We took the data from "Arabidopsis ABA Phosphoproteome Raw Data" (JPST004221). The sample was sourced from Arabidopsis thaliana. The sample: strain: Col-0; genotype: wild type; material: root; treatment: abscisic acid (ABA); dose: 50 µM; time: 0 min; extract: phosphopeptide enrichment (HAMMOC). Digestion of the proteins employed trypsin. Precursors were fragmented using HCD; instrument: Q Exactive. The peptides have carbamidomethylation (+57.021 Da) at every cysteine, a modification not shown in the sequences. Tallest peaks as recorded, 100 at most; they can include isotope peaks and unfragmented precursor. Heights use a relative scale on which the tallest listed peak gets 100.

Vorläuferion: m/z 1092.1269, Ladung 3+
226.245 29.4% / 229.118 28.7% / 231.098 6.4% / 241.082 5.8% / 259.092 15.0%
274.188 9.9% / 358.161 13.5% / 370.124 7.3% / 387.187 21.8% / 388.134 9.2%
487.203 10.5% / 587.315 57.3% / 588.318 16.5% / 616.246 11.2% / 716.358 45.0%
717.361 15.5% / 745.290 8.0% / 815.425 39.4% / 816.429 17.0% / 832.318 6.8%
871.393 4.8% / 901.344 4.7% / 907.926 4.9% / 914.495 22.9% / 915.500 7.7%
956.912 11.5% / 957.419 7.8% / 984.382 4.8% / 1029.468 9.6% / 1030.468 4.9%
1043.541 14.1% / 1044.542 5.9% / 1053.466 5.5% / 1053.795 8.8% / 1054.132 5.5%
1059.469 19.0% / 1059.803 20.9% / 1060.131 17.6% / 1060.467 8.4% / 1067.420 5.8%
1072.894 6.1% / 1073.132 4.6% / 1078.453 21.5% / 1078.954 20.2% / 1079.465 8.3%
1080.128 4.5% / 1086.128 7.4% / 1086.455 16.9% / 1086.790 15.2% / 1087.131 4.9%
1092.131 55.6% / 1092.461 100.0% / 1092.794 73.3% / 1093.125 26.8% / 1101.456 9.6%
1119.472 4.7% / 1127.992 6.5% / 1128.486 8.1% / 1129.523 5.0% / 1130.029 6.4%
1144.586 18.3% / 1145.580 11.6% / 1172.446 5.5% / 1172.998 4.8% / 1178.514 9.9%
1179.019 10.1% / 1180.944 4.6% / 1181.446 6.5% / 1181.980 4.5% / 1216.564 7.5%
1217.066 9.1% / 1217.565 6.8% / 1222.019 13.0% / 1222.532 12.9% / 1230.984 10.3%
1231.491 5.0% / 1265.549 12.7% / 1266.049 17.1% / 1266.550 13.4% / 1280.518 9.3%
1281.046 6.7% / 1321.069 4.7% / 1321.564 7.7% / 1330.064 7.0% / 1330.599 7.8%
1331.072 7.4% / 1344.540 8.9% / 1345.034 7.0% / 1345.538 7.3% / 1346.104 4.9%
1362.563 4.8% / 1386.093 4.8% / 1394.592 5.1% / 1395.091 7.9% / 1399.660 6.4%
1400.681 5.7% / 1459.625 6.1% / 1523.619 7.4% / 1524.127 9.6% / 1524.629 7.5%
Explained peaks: y2 +VR at 274.188, y5 +PSE at 587.315, y6 +E at 716.358, y7 +V at 815.425, y8 +V at 914.495, y9 +E at 1043.541, y10 +T at 1144.586, y17²⁺ at 956.912, y19²⁺ +NE at 1078.453, y20²⁺ +V at 1127.992, y21²⁺ +T at 1178.514, y22²⁺ +S at 1222.019, y23²⁺ +S at 1265.549, y24²⁺ +E at 1330.064, y25²⁺ +E at 1394.592, y27²⁺ +EE at 1523.619, b2 +VE at 229.118, b3 +E at 358.161, b4 +E at 487.203, b5 +E at 616.246, b6 +E at 745.290, b7 +S at 832.318, b10 +STV at 1119.472, b12 +NE at 1362.563, b21²⁺ at 1180.944, b24²⁺ +VVE at 1344.540, y13-H3PO4 at 1399.660, y17-H3PO4²⁺ at 907.926, y19-H3PO4²⁺ at 1029.468, y21-H3PO4²⁺ at 1129.523, y23-H3PO4²⁺ at 1216.564, y24-H2O²⁺ at 1321.069, y25-NH3²⁺ at 1386.093, b8-H2O at 901.344, b10-H2O at 1101.456, b20-H3PO4²⁺ at 1067.420, precursor-H3PO4³⁺ at 1059.469, precursor-H2O³⁺ at 1086.128, precursor-NH3³⁺ at 1086.455, precursor³⁺ at 1092.131, int(ET) at 231.098, int(EE-H2O) at 241.082, int(EE) at 259.092, int(EEE-H2O) at 370.124, int(EEE) at 388.134, y5+i at 588.318, y6+i at 717.361, y7+i at 816.429, y8+i at 915.500, y17²⁺+i at 957.419, y9+i at 1044.542, precursor-H3PO4³⁺+i at 1059.803, precursor-H3PO4³⁺+2i at 1060.131, precursor-H3PO4³⁺+3i at 1060.467, y19²⁺+i at 1078.954, precursor-NH3³⁺+i at 1086.790, precursor-NH3³⁺+2i at 1087.131, precursor³⁺+i at 1092.461, precursor³⁺+2i at 1092.794, precursor³⁺+3i at 1093.125, y20²⁺+i at 1128.486, y21-H3PO4²⁺+i at 1130.029, y10+i at 1145.580, y21²⁺+i at 1179.019, b21²⁺+i at 1181.446, y23-H3PO4²⁺+i at 1217.066, y23-H3PO4²⁺+2i at 1217.565, y23²⁺+i at 1266.049, y23²⁺+2i at 1266.550, y24-H2O²⁺+i at 1321.564, b24²⁺+i at 1345.034, b24²⁺+2i at 1345.538, y25²⁺+i at 1395.091, y27²⁺+i at 1524.127, y27²⁺+2i at 1524.629
Hits: {"VEEEEESSTVNEGDDKS[Phospho]GETEVVEPSEVR": "99%"}
PTMs: phosphorylation on S17 | Monoisotopic mass: 3273.3569 Da | Precursor error: +0.6 ppm | Intensity explained: 85%